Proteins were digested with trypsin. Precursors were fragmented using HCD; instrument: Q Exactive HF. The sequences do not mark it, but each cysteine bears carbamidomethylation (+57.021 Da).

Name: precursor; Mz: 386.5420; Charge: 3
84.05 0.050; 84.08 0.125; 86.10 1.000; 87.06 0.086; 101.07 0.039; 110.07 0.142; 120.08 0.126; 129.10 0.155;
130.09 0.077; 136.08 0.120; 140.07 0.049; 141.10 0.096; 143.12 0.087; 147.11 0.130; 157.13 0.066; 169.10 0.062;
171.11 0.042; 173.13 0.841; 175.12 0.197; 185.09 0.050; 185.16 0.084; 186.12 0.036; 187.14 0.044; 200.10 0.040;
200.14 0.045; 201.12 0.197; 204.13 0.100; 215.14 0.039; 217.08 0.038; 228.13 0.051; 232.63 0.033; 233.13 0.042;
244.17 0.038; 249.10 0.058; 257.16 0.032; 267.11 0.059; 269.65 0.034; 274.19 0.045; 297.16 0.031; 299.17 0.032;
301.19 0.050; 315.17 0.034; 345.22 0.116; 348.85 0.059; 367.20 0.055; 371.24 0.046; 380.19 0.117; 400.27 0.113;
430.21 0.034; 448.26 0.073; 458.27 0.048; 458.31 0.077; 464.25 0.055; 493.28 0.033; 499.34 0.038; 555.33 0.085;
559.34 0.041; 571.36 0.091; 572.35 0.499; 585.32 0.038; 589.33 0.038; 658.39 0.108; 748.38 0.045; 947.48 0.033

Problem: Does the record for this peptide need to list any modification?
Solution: Negative.

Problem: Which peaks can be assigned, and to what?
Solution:
ion	m/z
y1	147.11
y2	244.17
y3	301.19
y4	448.26
y5	585.32
y6	748.38
y8	947.48
y9(3+)	348.85
y1-H2O	129.10
y1-NH3	130.09
y7-NH3(2+)	430.21
internal PAQ	297.16
immonium Q-NH3	84.05
immonium K-NH3	84.08
immonium L/I	86.10
immonium Q	101.07
immonium H	110.07
immonium F	120.08
immonium Y	136.08

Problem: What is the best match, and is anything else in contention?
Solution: LPAQYHFGPK
Confidence: secure
Likely interfering peptide: IEHILSPYGK [z=3] - y2 204.13, y3 367.20, b3 380.19, y4 464.25, b4 493.28